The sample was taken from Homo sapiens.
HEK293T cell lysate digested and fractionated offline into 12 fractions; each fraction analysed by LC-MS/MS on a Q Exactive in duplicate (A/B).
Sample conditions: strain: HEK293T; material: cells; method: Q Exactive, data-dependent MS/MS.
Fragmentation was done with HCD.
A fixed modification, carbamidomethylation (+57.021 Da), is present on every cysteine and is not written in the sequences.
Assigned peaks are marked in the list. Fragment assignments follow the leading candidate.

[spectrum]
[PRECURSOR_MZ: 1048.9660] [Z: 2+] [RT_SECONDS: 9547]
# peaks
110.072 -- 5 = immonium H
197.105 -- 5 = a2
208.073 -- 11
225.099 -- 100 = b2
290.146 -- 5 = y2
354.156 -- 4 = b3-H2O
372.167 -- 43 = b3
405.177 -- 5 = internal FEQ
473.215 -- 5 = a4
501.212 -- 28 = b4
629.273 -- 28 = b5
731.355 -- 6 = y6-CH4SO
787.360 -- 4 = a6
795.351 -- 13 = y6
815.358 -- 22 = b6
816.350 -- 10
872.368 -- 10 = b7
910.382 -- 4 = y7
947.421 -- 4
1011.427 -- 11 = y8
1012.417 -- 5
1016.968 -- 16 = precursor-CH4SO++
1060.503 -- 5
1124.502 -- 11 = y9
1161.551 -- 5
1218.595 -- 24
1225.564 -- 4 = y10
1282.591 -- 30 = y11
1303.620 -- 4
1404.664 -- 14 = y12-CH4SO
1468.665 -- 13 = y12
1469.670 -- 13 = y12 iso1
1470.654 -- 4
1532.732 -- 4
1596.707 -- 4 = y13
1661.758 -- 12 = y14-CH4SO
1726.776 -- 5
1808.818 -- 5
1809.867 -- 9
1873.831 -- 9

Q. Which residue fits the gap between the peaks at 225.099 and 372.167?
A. The separation is 147.068, consistent with phenylalanine (F) at residue mass 147.068.

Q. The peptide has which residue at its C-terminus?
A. Aspartate, symbol D.

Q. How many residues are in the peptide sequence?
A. Residues: 17.

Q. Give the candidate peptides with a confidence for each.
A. SHFEQWGTLTDCVVM[Oxidation]RD, probability 99%

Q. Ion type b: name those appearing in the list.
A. b2, b3, b4, b5, b6 and b7.

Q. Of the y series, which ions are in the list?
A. y2, y6, y7, y8, y9, y10, y11, y12 and y13.

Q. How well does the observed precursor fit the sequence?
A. Compared with the calculated m/z (1048.9619), the error amounts to +3.9 ppm.

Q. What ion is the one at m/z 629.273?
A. The signal at m/z 629.273 is annotated b5: the first 5 residues (SHFEQ), charge 1+.